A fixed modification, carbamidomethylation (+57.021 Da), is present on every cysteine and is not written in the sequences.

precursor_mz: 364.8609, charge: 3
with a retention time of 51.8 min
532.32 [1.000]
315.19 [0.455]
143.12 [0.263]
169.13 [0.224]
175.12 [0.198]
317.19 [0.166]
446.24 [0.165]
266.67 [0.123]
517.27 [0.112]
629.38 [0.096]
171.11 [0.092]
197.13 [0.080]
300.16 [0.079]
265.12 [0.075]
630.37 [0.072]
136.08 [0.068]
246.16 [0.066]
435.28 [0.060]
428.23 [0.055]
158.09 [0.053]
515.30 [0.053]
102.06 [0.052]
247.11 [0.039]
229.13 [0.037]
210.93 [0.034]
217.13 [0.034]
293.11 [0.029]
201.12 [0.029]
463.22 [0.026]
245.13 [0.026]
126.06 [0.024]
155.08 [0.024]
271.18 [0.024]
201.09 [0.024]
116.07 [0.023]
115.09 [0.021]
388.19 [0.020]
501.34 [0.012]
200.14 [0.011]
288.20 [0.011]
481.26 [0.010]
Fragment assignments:
102.06 Imm-E
136.08 Imm-Y
143.12 a(2)
158.09 y(1)-NH3
171.11 b(2)
175.12 y(1)
229.13 y(2)-NH3
246.16 y(2)
300.16 b(3)
317.19 y(3)
428.23 y(4)-H2O
446.24 y(4)
463.22 b(4)
517.27 y(5)
Top candidate: GIEYLAEAAR
Reliability: 99%
Molecular formula: C48H77N13O16
Calculated mass: 1091.5611 Da
Precursor error: -0.2 ppm
Matched intensity: 35%
From protein: Uncharacterized protein (CD630_15810, Q186D6)
Protein positions: 114-123
Observed mass: 1091.561 Da

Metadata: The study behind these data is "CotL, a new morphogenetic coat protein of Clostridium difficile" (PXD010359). Species: Clostridioides difficile 630. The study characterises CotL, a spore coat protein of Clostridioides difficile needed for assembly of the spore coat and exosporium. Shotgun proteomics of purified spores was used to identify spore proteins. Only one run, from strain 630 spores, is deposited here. Peptides were generated by digestion with trypsin. Mass spectrometer: Q Exactive HF. Fragmentation method: HCD.